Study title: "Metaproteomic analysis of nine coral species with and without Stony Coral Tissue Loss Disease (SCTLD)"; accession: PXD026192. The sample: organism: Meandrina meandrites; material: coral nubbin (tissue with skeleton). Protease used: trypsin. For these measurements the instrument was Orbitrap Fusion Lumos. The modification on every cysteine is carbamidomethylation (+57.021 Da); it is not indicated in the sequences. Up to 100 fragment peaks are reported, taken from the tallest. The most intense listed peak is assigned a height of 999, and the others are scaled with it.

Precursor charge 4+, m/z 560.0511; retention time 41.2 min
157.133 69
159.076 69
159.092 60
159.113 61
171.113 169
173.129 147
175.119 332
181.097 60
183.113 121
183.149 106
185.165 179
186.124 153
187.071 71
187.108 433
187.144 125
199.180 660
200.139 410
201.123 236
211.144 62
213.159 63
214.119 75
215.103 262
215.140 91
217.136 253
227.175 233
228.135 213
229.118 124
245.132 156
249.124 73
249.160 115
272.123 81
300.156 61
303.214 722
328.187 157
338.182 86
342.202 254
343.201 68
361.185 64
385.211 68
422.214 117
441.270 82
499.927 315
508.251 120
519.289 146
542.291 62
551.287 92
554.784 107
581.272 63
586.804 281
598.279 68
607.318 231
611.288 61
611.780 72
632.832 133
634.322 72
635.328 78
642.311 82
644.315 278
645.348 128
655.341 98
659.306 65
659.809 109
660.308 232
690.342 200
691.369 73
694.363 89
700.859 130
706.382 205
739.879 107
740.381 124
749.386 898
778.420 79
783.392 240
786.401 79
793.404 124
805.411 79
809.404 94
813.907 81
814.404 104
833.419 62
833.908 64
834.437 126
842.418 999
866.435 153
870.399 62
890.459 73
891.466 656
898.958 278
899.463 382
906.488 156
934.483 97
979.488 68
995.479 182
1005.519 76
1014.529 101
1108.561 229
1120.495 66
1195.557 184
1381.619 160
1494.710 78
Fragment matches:
175.119	y1+
303.214	y2+
519.289	y4+
245.132	y6+++
586.804	y10++
644.315	y11++
700.859	y12++
749.386	y13++
499.927	y13+++
813.907	y14++
842.418	y15++
898.958	y16++
227.175	b2+
342.202	b3+
441.270	b4+
740.381	y13-H2O++
833.419	y15-H2O++
833.908	y15-NH3++
199.180	a2+
300.156	int. IGE
328.187	int. IN(deam)V
385.211	int. N(deam)VIG
814.404	y14++ M+1
899.463	y16++ M+1
Likeliest peptide: IIN(deam)VIGEPIDERGPVDTDKR (firm)
Molecular formula: C96H161N27O34
Precursor error: +2.4 ppm
Matched intensity: 41%
Bonds covered: 13 of 19
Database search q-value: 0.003